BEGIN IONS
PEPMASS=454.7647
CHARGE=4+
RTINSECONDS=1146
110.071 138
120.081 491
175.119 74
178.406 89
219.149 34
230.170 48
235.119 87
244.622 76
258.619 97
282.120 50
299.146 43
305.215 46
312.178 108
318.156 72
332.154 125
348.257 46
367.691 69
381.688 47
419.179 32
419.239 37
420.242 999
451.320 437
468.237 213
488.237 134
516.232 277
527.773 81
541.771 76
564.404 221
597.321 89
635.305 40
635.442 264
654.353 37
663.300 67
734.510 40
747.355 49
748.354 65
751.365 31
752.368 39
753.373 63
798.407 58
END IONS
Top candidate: (tmtpro)-DPHSGHFVALK(tmtpro) 99%
Mods: a TMTpro tag on the N-terminus and a TMTpro tag on K11 | Elemental formula: C71[13C]14H132N18[15N]4O21 | Precursor error: +0.5 ppm | Cleavages seen: 8 of 10 | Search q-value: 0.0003 | Protein: Cyclin-dependent kinase 4 (CDK4, P11802) | Neutral mass: 1815.030 Da | Order taken from the database: P2-H3, S4-G5
Labelled peaks:
420.242	b1
120.081	F immonium
451.320	y1
516.232	internal PHSGH
635.442	y3
564.404	y2
468.237	b6^2
110.071	H immonium
235.119	internal PH
541.771	b7^2
663.300	internal PHSGHF
798.407	b5
282.120	internal HSG
305.215	tag ion
734.510	y4
654.353	b3
419.179	internal HSGH

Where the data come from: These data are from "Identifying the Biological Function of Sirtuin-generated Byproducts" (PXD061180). The sample analysed here came from Homo sapiens. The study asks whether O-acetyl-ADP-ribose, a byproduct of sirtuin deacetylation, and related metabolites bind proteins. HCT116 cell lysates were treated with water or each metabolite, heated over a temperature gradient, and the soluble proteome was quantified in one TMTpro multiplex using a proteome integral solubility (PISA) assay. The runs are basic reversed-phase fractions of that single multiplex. Sample details: strain: HCT116; material: cell lysate; extract: soluble fraction after 48-58 °C heat gradient; multiplexed treatments: water control, O-acetyl-ADP-ribose, ADP-ribose, nicotinamide, NAD, AMP (1 mM each). Enzyme used for proteolysis: trypsin. Measured on Orbitrap Fusion Lumos (HCD).